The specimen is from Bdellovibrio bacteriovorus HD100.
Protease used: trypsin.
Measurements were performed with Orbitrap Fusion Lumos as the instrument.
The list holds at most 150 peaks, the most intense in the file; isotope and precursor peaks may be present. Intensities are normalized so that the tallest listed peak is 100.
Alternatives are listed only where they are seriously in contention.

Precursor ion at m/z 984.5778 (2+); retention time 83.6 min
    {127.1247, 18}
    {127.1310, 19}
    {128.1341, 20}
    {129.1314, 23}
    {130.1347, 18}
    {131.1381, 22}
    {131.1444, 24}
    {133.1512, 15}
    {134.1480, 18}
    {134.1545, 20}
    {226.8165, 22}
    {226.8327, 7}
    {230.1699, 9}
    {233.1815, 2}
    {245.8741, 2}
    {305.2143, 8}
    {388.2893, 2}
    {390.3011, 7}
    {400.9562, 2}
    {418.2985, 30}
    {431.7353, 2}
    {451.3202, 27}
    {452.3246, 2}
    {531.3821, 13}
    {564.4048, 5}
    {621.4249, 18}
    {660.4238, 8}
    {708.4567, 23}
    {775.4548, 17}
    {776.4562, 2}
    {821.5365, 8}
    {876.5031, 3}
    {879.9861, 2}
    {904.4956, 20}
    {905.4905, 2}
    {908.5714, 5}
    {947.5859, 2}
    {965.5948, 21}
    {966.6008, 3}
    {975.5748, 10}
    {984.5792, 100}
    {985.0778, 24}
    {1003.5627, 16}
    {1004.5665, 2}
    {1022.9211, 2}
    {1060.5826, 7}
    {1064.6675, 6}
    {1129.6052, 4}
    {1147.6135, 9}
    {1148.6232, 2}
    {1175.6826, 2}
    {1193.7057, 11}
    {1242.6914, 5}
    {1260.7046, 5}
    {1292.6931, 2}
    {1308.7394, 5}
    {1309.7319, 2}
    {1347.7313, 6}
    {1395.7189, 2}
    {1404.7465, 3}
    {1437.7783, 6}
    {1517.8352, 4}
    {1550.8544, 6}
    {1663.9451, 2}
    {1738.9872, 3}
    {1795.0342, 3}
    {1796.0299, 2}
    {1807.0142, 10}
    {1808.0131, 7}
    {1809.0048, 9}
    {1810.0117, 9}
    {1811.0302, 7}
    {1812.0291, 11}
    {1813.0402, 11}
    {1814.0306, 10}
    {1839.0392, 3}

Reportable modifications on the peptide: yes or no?
Yes, the peptide carries a TMTpro tag on the N-terminus and a TMTpro tag on K13.

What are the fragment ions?
451.32 → y1 +K[TMTpro]
564.40 → y2 +L
621.42 → y3 +G
708.46 → y4 +S
821.54 → y5 +I
908.57 → y6 +S
965.59 → y7 +G
1064.67 → y8 +V
1193.71 → y9 +E
1308.74 → y10 +D
1437.78 → y11 +E
1550.85 → y12 +I
418.30 → b1 +[TMTpro]-L
531.38 → b2 +I
660.42 → b3 +E
775.45 → b4 +D
904.50 → b5 +E
1003.56 → b6 +V
1060.58 → b7 +G
1147.61 → b8 +S
1260.70 → b9 +I
1347.73 → b10 +S
1404.75 → b11 +G
1517.84 → b12 +L
947.59 → y7-H2O
1129.61 → b8-H2O
1242.69 → b9-H2O
390.30 → a1
876.50 → a5
975.57 → precursor-H2O++
984.58 → precursor++
305.21 → tag ion
127.12 → reporter ion
127.13 → reporter ion
128.13 → reporter ion
129.13 → reporter ion
130.13 → reporter ion
131.14 → reporter ion
131.14 → reporter ion
133.15 → reporter ion
134.15 → reporter ion
134.15 → reporter ion
452.32 → y1 isotope
776.46 → b4 isotope
966.60 → y7 isotope
985.08 → precursor++ isotope
1004.57 → b6 isotope
1148.62 → b8 isotope
1309.73 → y10 isotope

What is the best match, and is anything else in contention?
[TMTpro]-LIEDEVGSISGLK[TMTpro]
Reliability: almost certain, 99%

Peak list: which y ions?
y1, y2, y3, y4, y5, y6, y7, y8, y9, y10, y11 and y12.

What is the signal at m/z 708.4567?
You are looking at y4 at m/z 708.4567, which corresponds to the last 4 residues (SGLK), charge 1+.

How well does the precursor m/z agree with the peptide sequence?
The mass error is -1.3 ppm, as the calculated m/z is 984.5791.

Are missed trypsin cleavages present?
None were missed.